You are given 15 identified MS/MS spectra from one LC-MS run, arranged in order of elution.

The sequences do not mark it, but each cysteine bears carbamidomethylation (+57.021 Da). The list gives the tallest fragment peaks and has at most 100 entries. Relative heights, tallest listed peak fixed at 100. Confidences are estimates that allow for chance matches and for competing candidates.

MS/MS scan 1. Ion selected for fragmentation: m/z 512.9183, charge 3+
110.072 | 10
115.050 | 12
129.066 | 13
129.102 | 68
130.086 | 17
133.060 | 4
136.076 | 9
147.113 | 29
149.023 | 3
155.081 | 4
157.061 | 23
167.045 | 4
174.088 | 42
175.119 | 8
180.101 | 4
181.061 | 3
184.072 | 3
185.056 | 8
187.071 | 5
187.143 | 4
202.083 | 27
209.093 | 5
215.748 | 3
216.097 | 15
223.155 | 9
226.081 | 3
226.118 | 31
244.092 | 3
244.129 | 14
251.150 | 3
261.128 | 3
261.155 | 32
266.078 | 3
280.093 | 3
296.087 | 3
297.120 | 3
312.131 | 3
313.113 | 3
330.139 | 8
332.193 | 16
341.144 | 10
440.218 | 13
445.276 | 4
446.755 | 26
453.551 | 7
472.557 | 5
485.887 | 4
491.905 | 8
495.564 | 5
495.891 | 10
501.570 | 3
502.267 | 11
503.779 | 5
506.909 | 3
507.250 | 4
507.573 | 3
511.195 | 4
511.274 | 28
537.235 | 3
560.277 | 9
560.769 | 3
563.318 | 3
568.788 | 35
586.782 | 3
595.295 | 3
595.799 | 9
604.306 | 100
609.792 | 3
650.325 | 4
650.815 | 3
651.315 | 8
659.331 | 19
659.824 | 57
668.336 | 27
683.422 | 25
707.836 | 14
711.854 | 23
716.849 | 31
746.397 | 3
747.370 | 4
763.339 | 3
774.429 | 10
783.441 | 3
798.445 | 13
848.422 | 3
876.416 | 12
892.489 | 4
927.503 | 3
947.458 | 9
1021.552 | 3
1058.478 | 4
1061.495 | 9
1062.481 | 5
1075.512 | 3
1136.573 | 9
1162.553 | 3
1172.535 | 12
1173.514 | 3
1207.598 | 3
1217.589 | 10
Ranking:
- NSQADEYRQLANK | firm, 99%
Monoisotopic mass: 1535.7328 Da
Peaks accounted for:
604.306 → y10++
129.102 → y1-H2O+
659.824 → y11-NH3++
174.088 → a2+
568.788 → y9++
261.155 → y2+
147.113 → y1+
511.274 → y8++
668.336 → y11++
202.083 → b2+
446.755 → y7++
711.854 → y12++
659.331 → y11-H2O++
130.086 → y1-NH3+
332.193 → y3+
216.097 → int. SQ
244.129 → y2-NH3+
502.267 → y8-H2O++
595.799 → y10-NH3++
1136.573 → y9+
136.076 → Imm-Y
560.277 → y9-NH3++
185.056 → b2-NH3+
330.139 → b3+
187.071 → int. AD
892.489 → y7+
445.276 → y4+
312.131 → b3-H2O+
506.909 → precursor-H2O+++
313.113 → b3-NH3+
1021.552 → y8+
1207.598 → y10+
595.295 → y10-H2O++
184.072 → b2-H2O+

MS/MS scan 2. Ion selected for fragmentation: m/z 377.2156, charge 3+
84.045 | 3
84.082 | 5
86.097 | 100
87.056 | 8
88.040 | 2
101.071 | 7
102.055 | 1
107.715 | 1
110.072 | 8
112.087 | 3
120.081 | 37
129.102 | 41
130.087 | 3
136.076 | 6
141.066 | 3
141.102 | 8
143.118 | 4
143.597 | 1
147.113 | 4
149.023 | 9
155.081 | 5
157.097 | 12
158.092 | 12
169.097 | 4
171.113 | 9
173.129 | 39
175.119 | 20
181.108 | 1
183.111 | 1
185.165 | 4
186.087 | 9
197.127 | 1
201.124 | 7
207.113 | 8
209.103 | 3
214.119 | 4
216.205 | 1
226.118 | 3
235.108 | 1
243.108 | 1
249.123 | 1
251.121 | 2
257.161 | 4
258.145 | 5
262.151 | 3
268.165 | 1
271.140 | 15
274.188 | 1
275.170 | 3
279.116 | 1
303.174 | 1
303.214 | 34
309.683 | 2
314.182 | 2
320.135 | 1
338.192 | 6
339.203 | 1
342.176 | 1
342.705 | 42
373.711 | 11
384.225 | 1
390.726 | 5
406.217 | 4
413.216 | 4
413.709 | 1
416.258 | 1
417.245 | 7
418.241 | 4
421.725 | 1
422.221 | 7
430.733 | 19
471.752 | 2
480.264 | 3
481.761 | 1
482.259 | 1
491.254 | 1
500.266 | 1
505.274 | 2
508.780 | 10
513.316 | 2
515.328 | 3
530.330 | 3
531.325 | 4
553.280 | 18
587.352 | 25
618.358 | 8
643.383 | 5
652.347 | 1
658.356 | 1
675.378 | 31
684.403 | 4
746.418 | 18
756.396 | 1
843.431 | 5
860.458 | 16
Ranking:
- IGVNAGSLDKR | firm, 99%
Monoisotopic mass: 1128.6251 Da
Peaks accounted for:
86.097 → Imm-L/I
129.102 → int. GV-CO
173.129 → int. SL-CO
303.214 → y2+
675.378 → y6+
175.119 → y1+
430.733 → y8++
746.418 → y7+
860.458 → y8+
271.140 → int. GVN
157.097 → int. GV
158.092 → y1-NH3+
373.711 → y7++
508.780 → y10++
171.113 → b2+
186.087 → int. NA
87.056 → Imm-N
618.358 → y5+
422.221 → y8-NH3++
201.124 → int. SL
338.192 → y6++
843.431 → y8-NH3+
84.082 → Imm-K-NH3
258.145 → int. GSL
143.118 → a2+
418.241 → y3+
214.119 → int. VN
531.325 → y4+
257.161 → y4-H2O++
480.264 → y9++
112.087 → Imm-R-NH3
309.683 → y5++
88.040 → Imm-D
471.752 → y9-NH3++
513.316 → y4-H2O+
421.725 → y8-H2O++
384.225 → b4+
342.176 → int. GVNA
243.108 → int. NAG
658.356 → y6-NH3+
500.266 → y10-NH3++
143.597 → y2-NH3++
183.111 → int. SL-H2O

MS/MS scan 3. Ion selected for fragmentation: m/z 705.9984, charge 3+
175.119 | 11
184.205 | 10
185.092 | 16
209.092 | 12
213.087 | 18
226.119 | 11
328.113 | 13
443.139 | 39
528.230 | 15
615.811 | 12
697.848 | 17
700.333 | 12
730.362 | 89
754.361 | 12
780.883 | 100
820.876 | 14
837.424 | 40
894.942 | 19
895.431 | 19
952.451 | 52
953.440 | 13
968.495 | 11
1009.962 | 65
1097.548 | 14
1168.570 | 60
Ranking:
- PDDDLTTQTESESTRPAPR | good, 90%
Monoisotopic mass: 2114.9716 Da
Peaks accounted for:
780.883 → y14++
730.362 → y13++
1009.962 → y18++
952.451 → y17++
837.424 → y15++
443.139 → b4+
894.942 → y16++
213.087 → b2+
185.092 → a2+
328.113 → b3+
615.811 → y11++
700.333 → precursor-NH3+++
175.119 → y1+

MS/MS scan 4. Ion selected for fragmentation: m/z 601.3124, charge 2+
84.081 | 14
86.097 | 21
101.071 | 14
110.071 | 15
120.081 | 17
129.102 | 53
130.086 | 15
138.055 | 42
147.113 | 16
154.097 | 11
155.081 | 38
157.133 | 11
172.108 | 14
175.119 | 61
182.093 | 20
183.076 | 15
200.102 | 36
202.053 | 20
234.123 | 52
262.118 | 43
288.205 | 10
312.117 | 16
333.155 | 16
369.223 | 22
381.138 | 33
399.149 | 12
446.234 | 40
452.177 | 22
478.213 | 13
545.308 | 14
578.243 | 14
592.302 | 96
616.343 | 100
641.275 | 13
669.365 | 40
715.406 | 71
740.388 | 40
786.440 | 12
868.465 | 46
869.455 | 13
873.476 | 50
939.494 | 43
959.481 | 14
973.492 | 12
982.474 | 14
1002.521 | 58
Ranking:
- QAESAVAVAAER | firm, 99%
Monoisotopic mass: 1200.6099 Da
Peaks accounted for:
616.343 → y6+
592.302 → precursor-H2O++
715.406 → y7+
175.119 → y1+
1002.521 → y10+
873.476 → y9+
446.234 → y4+
200.102 → b2+
182.093 → b2-H2O+
312.117 → b3-NH3+
183.076 → b2-NH3+
101.071 → a1+
172.108 → a2+
545.308 → y5+
786.440 → y8+
399.149 → b4-NH3+

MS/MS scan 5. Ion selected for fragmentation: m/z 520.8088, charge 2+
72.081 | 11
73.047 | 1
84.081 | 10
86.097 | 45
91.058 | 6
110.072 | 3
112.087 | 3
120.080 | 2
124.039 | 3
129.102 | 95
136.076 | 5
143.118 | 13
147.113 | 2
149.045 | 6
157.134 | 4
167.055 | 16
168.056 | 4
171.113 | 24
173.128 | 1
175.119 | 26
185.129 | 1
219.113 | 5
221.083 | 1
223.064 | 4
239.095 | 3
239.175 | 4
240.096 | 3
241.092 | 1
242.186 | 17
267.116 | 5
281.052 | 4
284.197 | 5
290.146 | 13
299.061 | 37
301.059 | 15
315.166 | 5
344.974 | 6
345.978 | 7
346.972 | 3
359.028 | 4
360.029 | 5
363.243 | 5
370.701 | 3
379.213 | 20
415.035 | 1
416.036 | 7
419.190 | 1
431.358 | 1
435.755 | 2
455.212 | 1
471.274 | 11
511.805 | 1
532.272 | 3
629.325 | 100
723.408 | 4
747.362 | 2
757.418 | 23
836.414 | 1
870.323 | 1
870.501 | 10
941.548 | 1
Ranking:
- VAIKPLEDR | firm, 99%
Monoisotopic mass: 1039.6026 Da
Peaks accounted for:
629.325 → y5+
86.097 → Imm-L/I
175.119 → y1+
171.113 → b2+
757.418 → y6+
379.213 → y6++
242.186 → int. IK
143.118 → a2+
290.146 → y2+
72.081 → Imm-V
471.274 → y8++
84.081 → Imm-K-NH3
870.501 → y7+
315.166 → y5++
284.197 → b3+
157.134 → int. AI-CO
370.701 → y6-NH3++
532.272 → y4+
112.087 → Imm-R-NH3
435.755 → y7++
941.548 → y8+
511.805 → precursor-H2O++
455.212 → int. PLED
185.129 → int. AI
419.190 → y3+

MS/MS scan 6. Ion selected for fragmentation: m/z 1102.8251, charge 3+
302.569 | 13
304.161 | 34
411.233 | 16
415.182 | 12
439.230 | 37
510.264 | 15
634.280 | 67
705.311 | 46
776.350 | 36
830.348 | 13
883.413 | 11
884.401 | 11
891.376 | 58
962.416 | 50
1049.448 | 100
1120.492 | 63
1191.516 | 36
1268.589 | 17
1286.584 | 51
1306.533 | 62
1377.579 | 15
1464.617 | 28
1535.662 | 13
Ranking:
- GGAPGVAGSTGASSTGAPSTEAASADAASADAASQDER | good, 90%
Monoisotopic mass: 3305.4516 Da
Peaks accounted for:
1049.448 → y10+
634.280 → y5+
1120.492 → y11+
1306.533 → y13+
891.376 → y8+
1286.584 → b17+
962.416 → y9+
705.311 → y6+
439.230 → b6+
776.350 → y7+
1191.516 → y12+
304.161 → y2+
1464.617 → y15+
1268.589 → b17-H2O+
411.233 → a6+
1377.579 → y14+
510.264 → b7+
1535.662 → y16+
415.182 → int. PSTE
883.413 → b12+

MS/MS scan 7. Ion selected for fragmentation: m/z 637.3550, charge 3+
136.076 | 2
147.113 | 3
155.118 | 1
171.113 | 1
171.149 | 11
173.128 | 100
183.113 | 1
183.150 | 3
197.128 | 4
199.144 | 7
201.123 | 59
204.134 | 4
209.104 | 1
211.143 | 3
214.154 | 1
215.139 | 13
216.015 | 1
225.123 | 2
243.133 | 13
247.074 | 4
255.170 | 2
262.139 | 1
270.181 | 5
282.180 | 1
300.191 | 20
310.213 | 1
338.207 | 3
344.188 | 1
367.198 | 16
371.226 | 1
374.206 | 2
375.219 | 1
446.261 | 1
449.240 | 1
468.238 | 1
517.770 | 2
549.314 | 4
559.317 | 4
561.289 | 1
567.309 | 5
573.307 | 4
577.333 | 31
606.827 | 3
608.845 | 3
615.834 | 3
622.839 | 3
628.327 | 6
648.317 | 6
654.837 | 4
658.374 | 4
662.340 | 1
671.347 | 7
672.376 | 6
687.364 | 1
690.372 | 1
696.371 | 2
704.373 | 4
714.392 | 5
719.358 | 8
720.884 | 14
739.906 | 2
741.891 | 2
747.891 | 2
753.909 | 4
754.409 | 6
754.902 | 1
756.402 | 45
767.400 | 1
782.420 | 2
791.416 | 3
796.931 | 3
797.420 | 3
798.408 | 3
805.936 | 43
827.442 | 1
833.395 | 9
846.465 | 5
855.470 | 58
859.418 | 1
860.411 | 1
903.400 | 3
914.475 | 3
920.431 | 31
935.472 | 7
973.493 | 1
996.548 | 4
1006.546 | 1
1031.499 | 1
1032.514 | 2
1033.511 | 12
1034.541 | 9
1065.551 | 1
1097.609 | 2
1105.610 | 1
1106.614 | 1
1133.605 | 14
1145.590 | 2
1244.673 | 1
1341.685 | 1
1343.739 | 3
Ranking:
- TVVVAVEDRVQHPLYGK | firm, 99%
Monoisotopic mass: 1909.0421 Da
Peaks accounted for:
173.128 → a2+
201.123 → b2+
855.470 → y15++
756.402 → y13++
805.936 → y14++
577.333 → y5+
300.191 → b3+
367.198 → y3+
720.884 → y12++
171.149 → int. VV-CO
199.144 → int. VV
671.347 → y11++
270.181 → int. VVA
714.392 → y6+
846.465 → y15-H2O++
204.134 → y2+
549.314 → y9++
147.113 → y1+
606.827 → y10++
797.420 → y14-NH3++
211.143 → int. PL
183.150 → int. PL-CO
796.931 → y14-H2O++
136.076 → Imm-Y
374.206 → int. PLY
747.891 → y13-NH3++
183.113 → b2-H2O+
282.180 → b3-H2O+
662.340 → y11-H2O++
1341.685 → y11+
171.113 → int. VA

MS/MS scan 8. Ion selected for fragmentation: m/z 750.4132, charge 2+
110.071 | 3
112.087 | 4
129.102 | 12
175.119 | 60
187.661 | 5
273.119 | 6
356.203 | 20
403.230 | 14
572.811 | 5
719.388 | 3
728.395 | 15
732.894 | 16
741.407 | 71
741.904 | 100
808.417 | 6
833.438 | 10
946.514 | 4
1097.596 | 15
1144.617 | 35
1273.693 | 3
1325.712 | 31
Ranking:
- QARPTISLTELDR | good, 90%
Monoisotopic mass: 1498.8104 Da
Peaks accounted for:
741.904 → precursor-NH3++
741.407 → precursor-H2O++
175.119 → y1+
1144.617 → y10+
1325.712 → b12+
356.203 → b3+
728.395 → y6-H2O+
1097.596 → b10+
403.230 → y3+
833.438 → y7+
273.119 → y2-NH3+
572.811 → y10++
946.514 → y8+
112.087 → Imm-R-NH3

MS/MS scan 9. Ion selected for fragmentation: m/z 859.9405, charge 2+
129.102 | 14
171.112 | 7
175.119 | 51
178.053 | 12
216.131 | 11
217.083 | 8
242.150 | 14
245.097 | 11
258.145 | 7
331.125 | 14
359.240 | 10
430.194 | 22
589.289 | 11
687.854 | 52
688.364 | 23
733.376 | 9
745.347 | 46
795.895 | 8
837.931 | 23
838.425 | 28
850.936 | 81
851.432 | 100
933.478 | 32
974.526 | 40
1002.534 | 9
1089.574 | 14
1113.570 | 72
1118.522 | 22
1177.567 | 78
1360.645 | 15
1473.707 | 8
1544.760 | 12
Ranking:
- KTDREDELIMELAR | firm, 99%
Monoisotopic mass: 1717.8669 Da
Peaks accounted for:
851.432 → precursor-NH3++
850.936 → precursor-H2O++
687.854 → y11++
175.119 → y1+
745.347 → b6+
974.526 → y8+
1360.645 → b11+
1089.574 → y9+
1544.760 → b13+
359.240 → y3+
1473.707 → b12+
217.083 → int. TD
795.895 → y13++

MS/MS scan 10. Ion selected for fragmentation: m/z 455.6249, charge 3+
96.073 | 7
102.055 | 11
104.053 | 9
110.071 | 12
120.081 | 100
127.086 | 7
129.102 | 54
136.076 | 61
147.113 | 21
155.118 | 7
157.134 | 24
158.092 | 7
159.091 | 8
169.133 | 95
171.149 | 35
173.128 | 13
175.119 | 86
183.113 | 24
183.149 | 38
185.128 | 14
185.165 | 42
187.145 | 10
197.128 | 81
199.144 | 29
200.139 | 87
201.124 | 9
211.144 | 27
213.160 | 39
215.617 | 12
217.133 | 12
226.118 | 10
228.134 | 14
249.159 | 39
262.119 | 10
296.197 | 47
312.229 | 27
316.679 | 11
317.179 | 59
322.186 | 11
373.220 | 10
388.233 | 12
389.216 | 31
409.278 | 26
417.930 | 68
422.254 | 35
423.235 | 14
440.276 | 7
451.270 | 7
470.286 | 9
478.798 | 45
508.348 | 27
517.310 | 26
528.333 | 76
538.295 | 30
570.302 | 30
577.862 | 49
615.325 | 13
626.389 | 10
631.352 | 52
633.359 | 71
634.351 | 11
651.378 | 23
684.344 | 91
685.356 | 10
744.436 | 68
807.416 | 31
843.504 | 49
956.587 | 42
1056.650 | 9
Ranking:
- LPVVLVINKVDR | firm, 99%
Monoisotopic mass: 1363.8551 Da
Peaks accounted for:
175.119 → y1+
528.333 → y9++
417.930 → y11+++
744.436 → y6+
631.352 → y5+
577.862 → y10++
843.504 → y7+
296.197 → int. PVV
478.798 → y8++
956.587 → y8+
183.149 → a2+
422.254 → y7++
389.216 → y3+
312.229 → int. VVL
508.348 → int. PVVLV
211.144 → b2+
409.278 → b4+
517.310 → y4+
626.389 → y11++
470.286 → y8-NH3++
158.092 → y1-NH3+

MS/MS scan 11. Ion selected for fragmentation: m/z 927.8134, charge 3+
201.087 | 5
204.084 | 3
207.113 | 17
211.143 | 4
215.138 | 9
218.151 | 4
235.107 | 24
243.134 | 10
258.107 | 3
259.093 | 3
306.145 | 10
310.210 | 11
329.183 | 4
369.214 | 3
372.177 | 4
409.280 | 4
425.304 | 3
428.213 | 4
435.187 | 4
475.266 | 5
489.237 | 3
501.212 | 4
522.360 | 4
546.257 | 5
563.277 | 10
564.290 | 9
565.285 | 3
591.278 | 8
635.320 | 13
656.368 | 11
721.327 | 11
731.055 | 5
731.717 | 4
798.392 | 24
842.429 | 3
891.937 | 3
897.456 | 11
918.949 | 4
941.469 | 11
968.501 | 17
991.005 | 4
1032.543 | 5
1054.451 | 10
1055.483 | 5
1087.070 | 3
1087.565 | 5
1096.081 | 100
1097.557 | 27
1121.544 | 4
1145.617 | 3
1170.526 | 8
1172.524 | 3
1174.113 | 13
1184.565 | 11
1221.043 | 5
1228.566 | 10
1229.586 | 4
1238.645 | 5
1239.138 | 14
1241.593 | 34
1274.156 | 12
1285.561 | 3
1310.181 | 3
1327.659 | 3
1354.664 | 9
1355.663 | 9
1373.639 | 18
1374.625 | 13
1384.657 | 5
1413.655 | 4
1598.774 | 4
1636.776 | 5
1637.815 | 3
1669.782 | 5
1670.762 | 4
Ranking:
- YAAEGVPLVVLAGKEYGSGSSRDWAAK | firm, 99%
Monoisotopic mass: 2780.4133 Da
Peaks accounted for:
1096.081 → y21++
235.107 → b2+
207.113 → a2+
1239.138 → y24++ isotope
1174.113 → y23++
1274.156 → y25++
941.469 → y18++
310.210 → int. VPL
306.145 → b3+
591.278 → b6+
1238.645 → y24++
1087.565 → b22-H2O++
475.266 → y4+
1669.782 → y16+
991.005 → y19++
409.280 → int. VPLV
1413.655 → y13+
1598.774 → y15+
435.187 → b4+
218.151 → y2+
1121.544 → y11+
258.107 → int. AEG
489.237 → y9++
1087.070 → y21-H2O++
1145.617 → y22++
891.937 → y17++
Likely co-fragmented peptide: IEEELGSEAVYAGANFR/2 at m/z 927.95, with b2+ 243.134, b3+ 372.177, y5+ 564.290, y7+ 798.392, y8+ 897.456, y9+ 968.501, y11+ 1184.565, y12+ 1241.593

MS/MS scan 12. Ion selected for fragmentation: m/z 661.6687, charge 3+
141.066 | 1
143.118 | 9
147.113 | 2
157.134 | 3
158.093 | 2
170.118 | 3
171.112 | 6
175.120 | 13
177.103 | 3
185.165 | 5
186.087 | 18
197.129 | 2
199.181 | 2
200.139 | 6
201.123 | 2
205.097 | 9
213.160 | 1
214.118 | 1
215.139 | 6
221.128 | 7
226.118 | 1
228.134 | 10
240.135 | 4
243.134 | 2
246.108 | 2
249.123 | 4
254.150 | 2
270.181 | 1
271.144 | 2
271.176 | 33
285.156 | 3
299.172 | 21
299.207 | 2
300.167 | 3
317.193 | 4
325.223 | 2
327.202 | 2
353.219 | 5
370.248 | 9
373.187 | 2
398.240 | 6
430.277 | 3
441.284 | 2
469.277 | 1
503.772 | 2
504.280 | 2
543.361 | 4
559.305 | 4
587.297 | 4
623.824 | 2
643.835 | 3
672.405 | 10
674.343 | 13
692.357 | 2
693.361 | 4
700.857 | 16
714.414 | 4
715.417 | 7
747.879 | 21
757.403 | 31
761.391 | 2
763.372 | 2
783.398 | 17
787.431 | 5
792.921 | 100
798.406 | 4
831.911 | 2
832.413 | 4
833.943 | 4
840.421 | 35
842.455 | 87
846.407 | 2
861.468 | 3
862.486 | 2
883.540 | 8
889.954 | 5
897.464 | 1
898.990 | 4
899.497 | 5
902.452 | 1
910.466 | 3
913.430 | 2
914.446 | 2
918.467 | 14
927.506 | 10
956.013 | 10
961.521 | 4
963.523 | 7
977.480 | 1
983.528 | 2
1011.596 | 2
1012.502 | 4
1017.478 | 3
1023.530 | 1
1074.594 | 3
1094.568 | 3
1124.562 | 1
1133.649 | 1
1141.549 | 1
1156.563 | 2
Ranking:
- FGVNAFTESLRQEVTER | firm, 99%
Monoisotopic mass: 1981.9858 Da
Peaks accounted for:
840.421 → b15++
747.879 → y12++
783.398 → y13++
918.467 → y16++
175.120 → y1+
674.343 → y11++
205.097 → b2+
889.954 → y15++
559.305 → y9++
177.103 → a2+
623.824 → y10++
831.911 → b15-NH3++
761.391 → y6+
504.280 → y4+
158.093 → y1-NH3+
Likely co-fragmented peptide: AGGLVAINLRDDDELIAAR/3 at m/z 661.36, with b3+ 186.087, b4+ 299.172, y3+ 317.193, b5+ 398.240, y4+ 430.277, b6+ 469.277, y5+ 543.361, y6+ 672.405, y7+ 787.431, y8+ 902.452, y9+ 1017.478

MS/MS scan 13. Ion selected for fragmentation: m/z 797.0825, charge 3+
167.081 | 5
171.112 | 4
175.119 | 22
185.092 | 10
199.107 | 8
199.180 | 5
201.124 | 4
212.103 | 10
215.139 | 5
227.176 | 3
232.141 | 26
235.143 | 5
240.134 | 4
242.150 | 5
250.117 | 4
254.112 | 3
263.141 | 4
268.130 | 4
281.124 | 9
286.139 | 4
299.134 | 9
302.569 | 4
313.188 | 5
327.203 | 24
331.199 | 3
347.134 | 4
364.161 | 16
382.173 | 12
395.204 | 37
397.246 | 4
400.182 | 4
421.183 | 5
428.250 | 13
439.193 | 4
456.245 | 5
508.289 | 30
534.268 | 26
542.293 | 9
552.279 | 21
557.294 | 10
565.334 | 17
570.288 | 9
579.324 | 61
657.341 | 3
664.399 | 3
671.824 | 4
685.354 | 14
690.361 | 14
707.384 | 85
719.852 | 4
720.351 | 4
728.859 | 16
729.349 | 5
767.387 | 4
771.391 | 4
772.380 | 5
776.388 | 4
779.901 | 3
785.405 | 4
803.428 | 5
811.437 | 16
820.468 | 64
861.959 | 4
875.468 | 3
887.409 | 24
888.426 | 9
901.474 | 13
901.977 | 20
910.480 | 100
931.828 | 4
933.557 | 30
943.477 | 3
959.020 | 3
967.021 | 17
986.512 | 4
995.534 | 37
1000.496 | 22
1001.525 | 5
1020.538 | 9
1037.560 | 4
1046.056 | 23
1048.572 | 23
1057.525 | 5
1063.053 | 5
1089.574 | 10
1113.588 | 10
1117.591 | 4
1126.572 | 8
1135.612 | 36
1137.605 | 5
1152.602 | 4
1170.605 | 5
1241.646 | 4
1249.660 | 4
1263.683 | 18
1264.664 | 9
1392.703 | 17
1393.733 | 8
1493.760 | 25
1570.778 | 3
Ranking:
- GGPSTGLPTKTEQSDLLQALYGR | firm, 99%
Monoisotopic mass: 2388.2285 Da
Peaks accounted for:
910.480 → y16++
707.384 → y6+
820.468 → y7+
579.324 → y5+
995.534 → y18++
395.204 → y3+
1135.612 → y10+
933.557 → y8+
508.289 → y4+
232.141 → y2+
1493.760 → y13+
327.203 → int. PTK
1046.056 → y19++
1048.572 → y9+
175.119 → y1+
552.279 → b7-H2O+
901.977 → y16-NH3++
1263.683 → y11+
967.021 → y17++
1392.703 → y12+
811.437 → y14++
728.859 → b15++
685.354 → int. PTKTEQ
690.361 → y6-NH3+
901.474 → y16-H2O++
428.250 → int. PTKT
382.173 → b5-H2O+
557.294 → int. PTKTE
212.103 → b3+
185.092 → int. PS
1089.574 → y20++
299.134 → b4+
570.288 → b7+
281.124 → b4-H2O+
542.293 → a7+
1126.572 → b12+
199.107 → int. PT
456.245 → int. PSTGL
313.188 → int. LQA
242.150 → int. LQ
167.081 → int. PS-H2O
199.180 → int. LL-CO
439.193 → b6-H2O+
400.182 → b5+
286.139 → int. PST
171.112 → int. GL
720.351 → b15-H2O++ isotope
861.959 → y15++
719.852 → b15-H2O++
776.388 → b16-H2O++
1117.591 → y10-H2O+
268.130 → int. PST-H2O
331.199 → int. TKT
227.176 → int. LL

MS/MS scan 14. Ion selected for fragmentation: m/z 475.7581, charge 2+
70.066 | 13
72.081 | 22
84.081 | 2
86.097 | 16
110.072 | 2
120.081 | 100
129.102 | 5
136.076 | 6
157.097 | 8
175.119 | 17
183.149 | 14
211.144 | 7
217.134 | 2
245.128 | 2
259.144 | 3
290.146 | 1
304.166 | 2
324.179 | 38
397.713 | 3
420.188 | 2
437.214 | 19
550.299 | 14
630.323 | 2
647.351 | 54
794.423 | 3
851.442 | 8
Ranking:
- VGFPIFDR | firm, 99%
Monoisotopic mass: 949.5022 Da
Peaks accounted for:
120.081 → Imm-F
647.351 → y5+
324.179 → y5++
72.081 → Imm-V
437.214 → y3+
175.119 → y1+
86.097 → Imm-L/I
550.299 → y4+
183.149 → int. PI-CO
70.066 → Imm-P
851.442 → y7+
157.097 → b2+
211.144 → int. PI
129.102 → a2+
397.713 → y6++
794.423 → y6+
630.323 → y5-NH3+
420.188 → y3-NH3+
217.134 → int. FP-CO
304.166 → b3+
245.128 → int. FP
290.146 → y2+

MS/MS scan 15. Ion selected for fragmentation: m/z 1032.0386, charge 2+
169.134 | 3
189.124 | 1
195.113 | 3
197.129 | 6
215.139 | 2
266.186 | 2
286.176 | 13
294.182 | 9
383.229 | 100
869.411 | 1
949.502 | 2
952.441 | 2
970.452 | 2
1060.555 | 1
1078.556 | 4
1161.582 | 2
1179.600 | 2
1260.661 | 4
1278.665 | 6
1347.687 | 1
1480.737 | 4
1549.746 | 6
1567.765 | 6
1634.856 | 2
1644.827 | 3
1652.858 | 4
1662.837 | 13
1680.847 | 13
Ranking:
- EINAGLLTHETVSDSLPPVA | good, 90%
Monoisotopic mass: 2062.0582 Da
Peaks accounted for:
383.229 → y4+
1662.837 → b16-H2O+
1680.847 → b16+
286.176 → y3+
294.182 → int. PPV
1549.746 → b15-H2O+
1567.765 → b15+
197.129 → int. PV
1278.665 → b12+
1652.858 → a16+
1078.556 → b10+
1480.737 → b14+
1260.661 → b12-H2O+
195.113 → int. PP
169.134 → int. PV-CO
1179.600 → b11+
1161.582 → b11-H2O+
215.139 → a2+
949.502 → b9+
1347.687 → b13-H2O+
189.124 → y2+
1060.555 → b10-H2O+

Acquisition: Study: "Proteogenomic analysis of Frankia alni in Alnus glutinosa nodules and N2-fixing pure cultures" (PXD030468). Organism: Frankia alni. Pellets lysed in LDS buffer with bead-beating, short SDS-PAGE, single-band in-gel reduction, iodoacetamide alkylation and trypsin digestion. NanoLC C18 60 min gradient on a Q Exactive HF, Top20 data-dependent acquisition, spectral counting. Experimental condition: strain: ACN14a. The peptides result from digestion with trypsin. These spectra were measured on Q Exactive HF.